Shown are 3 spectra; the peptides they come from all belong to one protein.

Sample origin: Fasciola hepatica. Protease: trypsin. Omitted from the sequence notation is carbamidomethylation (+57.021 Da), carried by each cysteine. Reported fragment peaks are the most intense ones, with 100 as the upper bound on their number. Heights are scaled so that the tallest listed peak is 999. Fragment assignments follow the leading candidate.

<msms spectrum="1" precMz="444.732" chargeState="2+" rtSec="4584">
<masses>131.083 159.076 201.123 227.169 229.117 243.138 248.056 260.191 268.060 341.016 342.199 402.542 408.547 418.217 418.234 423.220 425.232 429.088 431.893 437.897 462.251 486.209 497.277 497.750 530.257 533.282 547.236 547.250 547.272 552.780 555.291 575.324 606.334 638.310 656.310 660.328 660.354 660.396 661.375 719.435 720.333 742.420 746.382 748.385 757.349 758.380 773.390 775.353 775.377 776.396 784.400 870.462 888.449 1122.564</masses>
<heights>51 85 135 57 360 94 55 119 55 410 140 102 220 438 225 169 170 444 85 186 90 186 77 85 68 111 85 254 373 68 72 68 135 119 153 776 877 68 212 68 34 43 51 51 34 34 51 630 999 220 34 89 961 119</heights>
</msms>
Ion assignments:
418.217	y3 +GWR
547.272	y4 +E
660.354	y5 +L
775.377	y6 +D
229.117	b2 +ID
342.199	b3 +L
757.349	y6-H2O
201.123	a2
ID: IDLEGWR
Est. probability: 90%

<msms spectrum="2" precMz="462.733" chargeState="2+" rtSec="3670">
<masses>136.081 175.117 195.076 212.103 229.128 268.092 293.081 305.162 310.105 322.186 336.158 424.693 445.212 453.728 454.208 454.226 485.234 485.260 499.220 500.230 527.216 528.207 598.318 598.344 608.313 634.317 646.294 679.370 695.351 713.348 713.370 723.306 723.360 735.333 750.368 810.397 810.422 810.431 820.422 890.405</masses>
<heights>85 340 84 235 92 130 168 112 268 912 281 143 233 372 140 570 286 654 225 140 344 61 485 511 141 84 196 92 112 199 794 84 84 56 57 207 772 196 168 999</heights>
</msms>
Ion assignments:
175.117	y1 +R
322.186	y2 +F
598.344	y4 +LY
713.370	y5 +D
810.422	y6 +P
212.103	b2 +NP
305.162	y2-NH3
695.351	y5-H2O
195.076	b2-NH3
310.105	b3-NH3
453.728	prec-H2O^2
454.226	prec-NH3^2
ID: NPDLYFR
Est. probability: 99%

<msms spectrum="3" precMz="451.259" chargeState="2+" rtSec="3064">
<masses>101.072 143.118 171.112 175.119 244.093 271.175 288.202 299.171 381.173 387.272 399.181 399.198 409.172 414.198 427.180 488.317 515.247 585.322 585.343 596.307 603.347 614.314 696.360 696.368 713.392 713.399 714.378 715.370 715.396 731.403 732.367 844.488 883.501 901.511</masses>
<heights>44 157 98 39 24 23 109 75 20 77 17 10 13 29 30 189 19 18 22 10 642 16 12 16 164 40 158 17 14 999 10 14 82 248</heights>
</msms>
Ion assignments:
175.119	y1 +R
288.202	y2 +L
387.272	y3 +V
488.317	y4 +T
603.347	y5 +D
731.403	y6 +Q
844.488	y7 +L
171.112	b2 +GL
299.171	b3 +Q
414.198	b4 +D
515.247	b5 +T
614.314	b6 +V
713.392	y6-H2O
714.378	y6-NH3
596.307	b6-H2O
143.118	a2
271.175	a3
901.511	prec
244.093	QD internal
101.072	immonium Q
ID: GLQDTVLR
Est. probability: 99%

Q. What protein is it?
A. Anoctamin (D915_000900, A0A4E0S3V9).

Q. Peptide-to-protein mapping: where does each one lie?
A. NPDLYFR (30-36), IDLEGWR (296-302), GLQDTVLR (996-1003).

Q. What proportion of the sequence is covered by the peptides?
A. The protein has 1069 residues and they cover 22 of them (2%).